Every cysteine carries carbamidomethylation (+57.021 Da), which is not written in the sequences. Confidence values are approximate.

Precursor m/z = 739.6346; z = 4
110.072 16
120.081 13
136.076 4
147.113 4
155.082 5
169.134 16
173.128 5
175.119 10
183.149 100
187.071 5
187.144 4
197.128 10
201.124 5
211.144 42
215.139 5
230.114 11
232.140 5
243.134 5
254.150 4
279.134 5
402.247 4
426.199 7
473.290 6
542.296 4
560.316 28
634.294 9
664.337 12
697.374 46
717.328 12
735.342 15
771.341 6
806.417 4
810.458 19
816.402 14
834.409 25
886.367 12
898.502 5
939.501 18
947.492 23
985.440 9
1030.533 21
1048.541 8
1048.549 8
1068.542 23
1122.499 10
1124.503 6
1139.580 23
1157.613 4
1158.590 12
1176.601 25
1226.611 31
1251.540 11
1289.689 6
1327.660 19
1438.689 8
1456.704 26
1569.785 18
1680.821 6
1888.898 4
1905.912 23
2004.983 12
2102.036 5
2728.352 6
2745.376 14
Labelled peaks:
175.119 y1
402.247 y3
560.316 y5
697.374 y6
810.458 y7
939.501 y8
1068.542 y9
1139.580 y10
1226.611 y11
1327.660 y12
664.337 y12++
1456.704 y13
1569.785 y14
2745.376 y26
211.144 b2
1438.689 y13-H2O
1680.821 y15-NH3
947.492 y17-H2O++
2728.352 y26-NH3
806.417 b16-NH3++
183.149 a2
155.082 internal-PG
173.128 internal-TV-CO
187.144 internal-LT-CO
197.128 internal-LT-H2O
201.124 internal-TV
215.139 internal-LT
230.114 internal-TQ
243.134 internal-LE
254.150 internal-PGV
426.199 internal-PGVGD
110.072 imm. H
Putative peptide: PLPGVGDHATVLTQLETSAEEIHSALNR, firm
Theoretical neutral mass: 2954.5098 Da; Precursor error: -0.2 ppm; Intensity explained: 63%; Protein: SFRICE_014899 (LOC118269838, A0A2H1V1H3); Position in protein: 121-148; Taxon: Spodoptera frugiperda; Measured neutral mass: 2954.509 Da; Order not shown by the fragments: P1-L2, P3-Q14, S24-A25, L26-N27

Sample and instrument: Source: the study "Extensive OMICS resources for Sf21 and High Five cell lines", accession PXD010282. Species listed for the study: Spodoptera frugiperda and Trichoplusia ni. The sample: strain: Sf21; material: cells; extract: tryptic peptides, high pH reversed-phase prefractionated; method: MaxQuant Andromeda peak list, HCD FTMS. The protease used was trypsin. The software merged each recognised isotope cluster into one peak at charge 1.